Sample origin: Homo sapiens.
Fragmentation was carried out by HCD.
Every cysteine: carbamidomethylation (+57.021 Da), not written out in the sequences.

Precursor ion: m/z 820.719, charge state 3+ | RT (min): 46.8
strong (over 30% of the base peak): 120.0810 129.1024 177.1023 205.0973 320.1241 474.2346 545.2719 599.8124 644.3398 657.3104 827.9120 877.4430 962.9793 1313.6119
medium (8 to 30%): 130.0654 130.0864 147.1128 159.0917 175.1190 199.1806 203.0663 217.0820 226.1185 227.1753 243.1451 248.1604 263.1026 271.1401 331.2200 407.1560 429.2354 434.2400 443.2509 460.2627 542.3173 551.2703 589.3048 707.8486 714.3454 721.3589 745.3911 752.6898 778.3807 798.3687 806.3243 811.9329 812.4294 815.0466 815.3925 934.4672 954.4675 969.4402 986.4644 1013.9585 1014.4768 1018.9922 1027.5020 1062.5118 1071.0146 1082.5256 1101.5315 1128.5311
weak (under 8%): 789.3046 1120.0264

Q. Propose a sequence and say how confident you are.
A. GFDSEGNVVNKPDSHGGSLEWTK
ID confidence: 99%

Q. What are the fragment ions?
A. 147.1128 y1+; 248.1604 y2+; 434.2400 y3+; 877.4430 y8+; 1101.5315 y10+; 551.2703 y10++; 1313.6119 y12+; 657.3104 y12++; 721.3589 y13++; 778.3807 y14++; 827.9120 y15++; 934.4672 y17++; 962.9793 y18++; 1027.5020 y19++; 1071.0146 y20++; 714.3454 y20+++; 1128.5311 y21++; 752.6898 y21+++; 205.0973 b2+; 320.1241 b3+; 407.1560 b4+; 806.3243 b8+; 1013.9585 b20++; 129.1024 y1-H2O+; 130.0864 y1-NH3+; 545.2719 y4-H2O+; 745.3911 y6-H2O+; 954.4675 y18-NH3++; 1018.9922 y19-NH3++; 1062.5118 y20-NH3++; 1120.0264 y21-NH3++; 789.3046 b8-NH3+; 177.1023 a2+; 815.0466 parent-NH3+++; 203.0663 int DS; 217.0820 int SE; 243.1451 int NK; 263.1026 int FD; 271.1401 int GNV; 120.0810 imm. F; 159.0917 imm. W